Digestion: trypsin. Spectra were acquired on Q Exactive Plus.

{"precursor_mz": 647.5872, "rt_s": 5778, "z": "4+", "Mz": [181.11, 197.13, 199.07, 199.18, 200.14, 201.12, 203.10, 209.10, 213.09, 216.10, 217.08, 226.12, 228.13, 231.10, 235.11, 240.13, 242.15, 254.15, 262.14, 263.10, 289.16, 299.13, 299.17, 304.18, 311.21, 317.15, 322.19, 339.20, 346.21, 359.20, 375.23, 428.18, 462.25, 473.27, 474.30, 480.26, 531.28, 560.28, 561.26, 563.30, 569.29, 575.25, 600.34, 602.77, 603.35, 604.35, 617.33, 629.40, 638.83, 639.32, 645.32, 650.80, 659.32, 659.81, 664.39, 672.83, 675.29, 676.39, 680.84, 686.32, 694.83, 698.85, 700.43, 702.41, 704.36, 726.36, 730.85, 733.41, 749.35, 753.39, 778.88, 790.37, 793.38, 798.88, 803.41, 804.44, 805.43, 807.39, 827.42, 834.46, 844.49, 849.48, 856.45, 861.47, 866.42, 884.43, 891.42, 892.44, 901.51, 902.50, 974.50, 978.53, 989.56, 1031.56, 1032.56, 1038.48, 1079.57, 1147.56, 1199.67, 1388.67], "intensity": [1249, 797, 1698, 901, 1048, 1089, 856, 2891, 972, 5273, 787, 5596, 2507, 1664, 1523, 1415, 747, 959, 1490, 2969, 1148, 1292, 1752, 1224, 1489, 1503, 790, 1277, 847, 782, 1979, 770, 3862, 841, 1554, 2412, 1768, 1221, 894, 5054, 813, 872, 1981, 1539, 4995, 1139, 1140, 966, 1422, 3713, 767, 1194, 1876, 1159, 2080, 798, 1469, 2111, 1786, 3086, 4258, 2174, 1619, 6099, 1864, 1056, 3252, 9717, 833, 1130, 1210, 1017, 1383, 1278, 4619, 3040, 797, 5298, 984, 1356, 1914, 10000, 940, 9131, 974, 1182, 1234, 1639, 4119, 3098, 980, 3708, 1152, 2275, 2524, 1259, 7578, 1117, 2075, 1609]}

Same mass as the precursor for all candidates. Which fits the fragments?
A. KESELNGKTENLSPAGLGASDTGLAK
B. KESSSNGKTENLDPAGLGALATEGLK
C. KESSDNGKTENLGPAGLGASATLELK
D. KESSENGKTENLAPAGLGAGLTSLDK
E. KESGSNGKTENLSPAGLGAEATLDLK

It is D, KESSENGKTENLAPAGLGAGLTSLDK.

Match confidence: almost certain
Peak labels:
262.14 → y2 +DK
462.25 → y4 +SL
563.30 → y5 +T
676.39 → y6 +L
733.41 → y7 +G
804.44 → y8 +A
861.47 → y9 +G
1031.56 → y11 +GL
1199.67 → y13 +PA
600.34 → y13^2+
561.26 → b5
675.29 → b6 +N
602.77 → b11^2+
659.32 → b12^2+ +L
1388.67 → b13 +A
694.83 → b13^2+
778.88 → b15^2+ +PA
807.39 → b16^2+ +G
892.44 → b18^2+ +LG
805.43 → y17-NH3^2+
240.13 → b2-H2O
650.80 → b12-NH3^2+
686.32 → b13-NH3^2+
798.88 → b16-NH3^2+
226.12 → PAG internal
228.13 → GLG internal
242.15 → AGL internal
299.17 → NLA internal
339.20 → PAGL internal
1032.56 → y11 13C